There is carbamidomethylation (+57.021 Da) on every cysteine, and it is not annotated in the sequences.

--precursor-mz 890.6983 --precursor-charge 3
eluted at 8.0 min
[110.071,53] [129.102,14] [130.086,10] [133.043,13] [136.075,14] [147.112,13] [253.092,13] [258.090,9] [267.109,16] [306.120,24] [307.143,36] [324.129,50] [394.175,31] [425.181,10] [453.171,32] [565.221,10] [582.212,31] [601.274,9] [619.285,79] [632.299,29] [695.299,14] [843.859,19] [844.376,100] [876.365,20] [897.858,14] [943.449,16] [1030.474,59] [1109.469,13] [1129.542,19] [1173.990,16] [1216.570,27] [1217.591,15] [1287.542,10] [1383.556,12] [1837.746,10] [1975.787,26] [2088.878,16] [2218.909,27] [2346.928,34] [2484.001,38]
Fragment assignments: 147.112 = y1 | 307.143 = y2 | 394.175 = y3 | 619.285 = y6 | 876.365 = y8 | 1383.556 = y12 | 843.859 = y14++ | 1975.787 = y16 | 2088.878 = y17 | 1109.469 = y18++ | 2346.928 = y19 | 1173.990 = y19++ | 2484.001 = y20 | 324.129 = b3 | 453.171 = b4 | 582.212 = b5 | 695.299 = b6 | 1287.542 = b10 | 897.858 = b14++ | 129.102 = y1-H2O | 130.086 = y1-NH3 | 601.274 = y6-H2O | 306.120 = b3-H2O | 253.092 = internal-DH | 258.090 = internal-CP | 267.109 = internal-HE | 110.071 = imm. H | 133.043 = imm. C(cam) | 136.075 = imm. Y
Assignment: ADHEELCEFRPYSCPCPGASCK
Probability: 99%
Mods: only the fixed ones
Monoisotopic mass: 2669.0767 Da
Explained intensity: 68%
Bonds covered: 12 of 21
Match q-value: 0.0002
Order taken from the database: A1-D2, C7-E8, F9-R10, P11-C14, P15-C16, P17-A19

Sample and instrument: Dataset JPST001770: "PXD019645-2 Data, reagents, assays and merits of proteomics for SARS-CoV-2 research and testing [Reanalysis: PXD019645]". The digest was prepared with trypsin. The instrument was Orbitrap Fusion Lumos.